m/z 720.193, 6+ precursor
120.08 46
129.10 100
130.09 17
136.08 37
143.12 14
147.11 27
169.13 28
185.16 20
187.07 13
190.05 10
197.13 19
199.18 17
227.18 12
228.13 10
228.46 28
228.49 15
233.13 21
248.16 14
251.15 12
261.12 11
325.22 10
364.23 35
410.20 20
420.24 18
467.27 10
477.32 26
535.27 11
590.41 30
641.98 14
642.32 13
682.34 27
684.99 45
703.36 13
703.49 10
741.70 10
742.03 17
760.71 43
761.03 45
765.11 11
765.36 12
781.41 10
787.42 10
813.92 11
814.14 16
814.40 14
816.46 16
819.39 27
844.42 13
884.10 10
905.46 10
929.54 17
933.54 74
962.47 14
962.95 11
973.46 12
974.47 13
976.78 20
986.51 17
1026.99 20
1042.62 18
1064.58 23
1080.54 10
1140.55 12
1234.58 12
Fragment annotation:
| m/z | ion |
|---|---|
| 147.11 | y1 +K |
| 248.16 | y2 +T |
| 420.24 | y4 +TA |
| 535.27 | y5 +D |
| 682.34 | y6 +F |
| 819.39 | y7 +H |
| 410.20 | y7²⁺ |
| 962.47 | y17²⁺ |
| 641.98 | y17³⁺ |
| 1026.99 | y18²⁺ +E |
| 684.99 | y18³⁺ |
| 741.70 | y20³⁺ +GI |
| 1140.55 | y21²⁺ +G |
| 760.71 | y21³⁺ |
| 976.78 | y27³⁺ |
| 227.18 | b2 +LL |
| 364.23 | b3 +H |
| 477.32 | b4 +L |
| 590.41 | b5 +L |
| 703.49 | b6 +L |
| 933.54 | b8 +DD |
| 467.27 | b8²⁺ |
| 1064.58 | b9 +M |
| 129.10 | y1-H2O |
| 130.09 | y1-NH3 |
| 816.46 | b14-NH3²⁺ |
| 199.18 | a2 |
| 169.13 | PV-CO internal |
| 187.07 | GE internal |
| 197.13 | PV internal |
| 228.13 | GGI internal |
| 233.13 | PY-CO internal |
| 251.15 | LH internal |
| 261.12 | PY internal |
| 325.22 | PVK internal |
| 120.08 | imm(F) |
| 136.08 | imm(Y) |
| 742.03 | y20³⁺ M+1 |
Proposed peptides:
1) LLHLLLDDMPVKPYSDGEGGIEDENRSVSGFLHFDTATK (prob. 0.90)
PTMs: none
Molecular formula: C191H295N49O63S
Backbone bonds with an ion: 18 of 38
Organism: Homo sapiens
Order not shown by the fragments: P10-K12, P13-E18, G20-I21, D23-L32, T36-A37

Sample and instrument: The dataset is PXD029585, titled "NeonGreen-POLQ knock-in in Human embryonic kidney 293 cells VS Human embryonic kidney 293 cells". The sample material stems from Homo sapiens. Recorded for this sample: strain: HEK-293T; material: nuclear extract; extract: mNeonGreen-Trap immunoprecipitation. enzyme=trypsin. Run on Orbitrap Exploris 480, fragmented with HCD.